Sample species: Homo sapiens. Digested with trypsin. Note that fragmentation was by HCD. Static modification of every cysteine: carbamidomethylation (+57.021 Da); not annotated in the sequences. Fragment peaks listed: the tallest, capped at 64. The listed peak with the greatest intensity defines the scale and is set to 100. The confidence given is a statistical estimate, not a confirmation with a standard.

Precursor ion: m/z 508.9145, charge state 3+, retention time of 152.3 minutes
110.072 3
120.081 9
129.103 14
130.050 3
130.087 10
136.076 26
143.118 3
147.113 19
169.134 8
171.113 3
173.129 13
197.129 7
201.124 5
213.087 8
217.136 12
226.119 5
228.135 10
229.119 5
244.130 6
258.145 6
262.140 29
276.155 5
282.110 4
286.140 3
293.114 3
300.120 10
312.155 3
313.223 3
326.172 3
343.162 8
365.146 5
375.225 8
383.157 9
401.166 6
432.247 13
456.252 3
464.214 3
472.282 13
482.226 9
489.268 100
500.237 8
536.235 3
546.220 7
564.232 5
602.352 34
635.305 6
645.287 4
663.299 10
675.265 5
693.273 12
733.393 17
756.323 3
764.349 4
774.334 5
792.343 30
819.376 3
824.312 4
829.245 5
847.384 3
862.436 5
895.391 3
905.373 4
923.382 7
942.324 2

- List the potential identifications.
  VPDSTYEMIGGLDK
Confidence in the match: 98%
Runners-up: none found

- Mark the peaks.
  y1+ 147.113 | y2+ 262.140 | y3+ 375.225 | y4+ 432.247 | y5+ 489.268 | y6+ 602.352 | y7+ 733.393 | y8+ 862.436 | b2+ 197.129 | b3+ 312.155 | b5+ 500.237 | b6+ 663.299 | b7+ 792.343 | b8+ 923.382 | y1-H2O+ 129.103 | y1-NH3+ 130.087 | y2-H2O+ 244.130 | b5-H2O+ 482.226 | b6-H2O+ 645.287 | b7-H2O+ 774.334 | b8-H2O+ 905.373 | a2+ 169.134 | a6+ 635.305 | a7+ 764.349 | a8+ 895.391 | int(IG-CO) 143.118 | int(IG) 171.113 | int(LD-CO) 201.124 | int(PD) 213.087 | int(IGG) 228.135 | int(LD) 229.119 | int(PDS-H2O) 282.110 | int(GLD) 286.140 | int(YE) 293.114 | int(PDS) 300.120 | int(GGLD) 343.162 | int(PDST) 401.166 | int(PDSTY) 564.232 | int(PDSTYE) 693.273 | Y immonium 136.076

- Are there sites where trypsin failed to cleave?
  No, none.